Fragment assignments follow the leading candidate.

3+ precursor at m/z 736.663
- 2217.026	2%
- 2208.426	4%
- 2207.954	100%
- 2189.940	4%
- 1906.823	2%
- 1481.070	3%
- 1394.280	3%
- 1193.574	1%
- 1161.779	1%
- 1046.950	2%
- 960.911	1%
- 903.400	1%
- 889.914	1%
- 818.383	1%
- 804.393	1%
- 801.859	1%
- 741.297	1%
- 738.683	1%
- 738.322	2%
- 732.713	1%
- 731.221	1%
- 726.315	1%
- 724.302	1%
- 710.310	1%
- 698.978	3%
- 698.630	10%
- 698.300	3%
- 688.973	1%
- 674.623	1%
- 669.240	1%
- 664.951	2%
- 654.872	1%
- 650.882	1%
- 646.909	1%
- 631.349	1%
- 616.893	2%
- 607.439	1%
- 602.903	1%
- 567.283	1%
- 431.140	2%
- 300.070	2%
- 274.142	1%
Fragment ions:
274.142  y_3
731.221  b_6
741.297  b_13^2+
889.914  y_18^2+
903.400  b_17^2+
1046.950  b_20^2+
2207.954  prec
Top candidate: M(+15.99)H(+15.99)EGDEGPGHHHKPGLGEGTP
Certainty: very low
Lower-ranked matches: M(+15.99)HEGDEGP(+15.99)GHHHKPGLGEGTP (very low)
Precursor neutral mass: 2206.967 Da

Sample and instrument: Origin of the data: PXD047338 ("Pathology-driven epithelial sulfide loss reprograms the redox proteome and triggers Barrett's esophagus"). The sample is from Homo sapiens. Biopsies lysed in HEN buffer with NBF-Cl; persulfidated proteins enriched (dimedone-based switch) or total proteome after methanol/chloroform precipitation; trypsin digestion, HLB desalting; nanoLC C18 gradient, timsTOF Pro 2 PASEF DDA; PEAKS Online. Experimental condition: material: esophageal biopsy. Peptides were generated by digestion with trypsin. Source instrument: timsTOF Pro 2.